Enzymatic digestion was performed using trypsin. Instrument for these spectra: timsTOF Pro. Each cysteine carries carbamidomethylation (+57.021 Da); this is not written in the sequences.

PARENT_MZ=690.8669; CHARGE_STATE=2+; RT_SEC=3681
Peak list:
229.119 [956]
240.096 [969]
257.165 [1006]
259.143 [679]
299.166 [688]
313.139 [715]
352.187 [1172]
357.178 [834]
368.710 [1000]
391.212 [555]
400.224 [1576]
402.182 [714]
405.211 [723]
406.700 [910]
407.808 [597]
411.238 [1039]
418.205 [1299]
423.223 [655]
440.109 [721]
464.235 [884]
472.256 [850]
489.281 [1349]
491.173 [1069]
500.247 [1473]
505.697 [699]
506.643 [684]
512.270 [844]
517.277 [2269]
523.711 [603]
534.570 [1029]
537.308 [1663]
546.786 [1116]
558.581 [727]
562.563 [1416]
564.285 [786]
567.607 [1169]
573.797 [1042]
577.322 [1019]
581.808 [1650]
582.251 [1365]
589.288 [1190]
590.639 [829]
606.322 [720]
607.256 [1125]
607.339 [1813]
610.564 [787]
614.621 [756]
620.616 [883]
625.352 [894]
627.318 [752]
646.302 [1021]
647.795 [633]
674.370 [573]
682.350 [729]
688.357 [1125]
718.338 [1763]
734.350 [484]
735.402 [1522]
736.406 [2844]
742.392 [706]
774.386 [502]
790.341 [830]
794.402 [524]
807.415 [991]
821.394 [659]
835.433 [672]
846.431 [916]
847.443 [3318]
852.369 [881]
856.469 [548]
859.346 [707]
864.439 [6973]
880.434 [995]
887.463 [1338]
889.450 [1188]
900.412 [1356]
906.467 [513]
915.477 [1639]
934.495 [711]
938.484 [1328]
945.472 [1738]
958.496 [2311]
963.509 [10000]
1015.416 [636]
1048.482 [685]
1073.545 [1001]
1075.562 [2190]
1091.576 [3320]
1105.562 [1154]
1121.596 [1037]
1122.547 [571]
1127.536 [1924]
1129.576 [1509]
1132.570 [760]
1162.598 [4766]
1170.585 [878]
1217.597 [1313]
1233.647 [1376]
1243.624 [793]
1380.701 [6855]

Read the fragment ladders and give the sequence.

The precursor at m/z 690.8669 with charge 2+ has a neutral mass of 1379.719 Da.

Take water plus a proton (19.018) as the start and read the y series from the C-terminus:
y ion 423.223: +404.205 = unidentified residues
y ion 607.339: +184.116 = a mass that would fit A + L/I
y ion 735.402: +128.063 = Q
y ion 864.439: +129.037 = E
y ion 963.509: +99.070 = V
y ion 1091.576: +128.067 = Q
y ion 1162.598: +71.022 = A
y ion 1233.647: +71.049 = A
Intact peptide (MH+) less the final y ion: 147.08 = F

b-ion series, N-terminus onward, starting at 1.007 (a proton):
b ion 418.205: +417.198 = unidentified residues
b ion 517.277: +99.072 = V
b ion 774.386: +257.109 = a mass that would fit A + W, or E + Q
b ion 958.496: +184.110 = a mass that would fit A + L/I
b ion 1105.562: +147.066 = F
What is left from the last b ion to MH+ less water: 257.15 = a mass that would fit E + K, or R + T

Sequence with mass gaps: FAAQVEQ[gap 184.110]F[gap 257.15].

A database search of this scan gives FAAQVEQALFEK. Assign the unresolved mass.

184.110 = AL (calculated 184.121)
257.15 = EK (calculated 257.138)
Its calculated mass is 1379.709 Da, and the precursor gives 1379.719.

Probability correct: 99%
Explained peaks:
* 963.509 = y8
* 864.439 = y7
* 1162.598 = y10
* 1091.576 = y9
* 958.496 = b9
* 517.277 = b5
* 607.339 = y5
* 581.808 = y10^2
* 735.402 = y6
* 500.247 = b5-NH3
* 1233.647 = y11
* 489.281 = a5
* 1217.597 = b11-NH3
* 418.205 = b4
* 1105.562 = b10
* 1073.545 = y9-H2O
* 846.431 = y7-H2O
* 357.178 = internal QVE
* 682.350 = prec-NH3^2
* 405.211 = y3-H2O
* 423.223 = y3
* 774.386 = b7